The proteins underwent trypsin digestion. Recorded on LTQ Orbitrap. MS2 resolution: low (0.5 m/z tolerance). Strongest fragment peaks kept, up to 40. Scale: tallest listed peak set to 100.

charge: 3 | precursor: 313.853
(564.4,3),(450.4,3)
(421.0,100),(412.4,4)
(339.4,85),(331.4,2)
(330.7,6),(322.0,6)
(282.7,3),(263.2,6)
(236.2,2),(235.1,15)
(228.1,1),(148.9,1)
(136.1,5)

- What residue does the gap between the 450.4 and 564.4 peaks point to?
  Gap 114.0: asparagine (N), residue mass 114.0.

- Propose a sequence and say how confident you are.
  - VYLNKFR, probability 0.99

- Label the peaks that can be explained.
  450.4 [y3+]; 564.4 [y4+]; 282.7 [y4++]; 339.4 [y5++]; 421.0 [y6++]; 263.2 [b2+]; 235.1 [a2+]; 136.1 [imm. Y]

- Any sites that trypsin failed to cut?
  n = 1; after K5.

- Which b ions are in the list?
  b2.

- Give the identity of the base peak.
  At m/z 421.0 the ion is y6++, which denotes the last 6 residues (YLNKFR), charge 2+.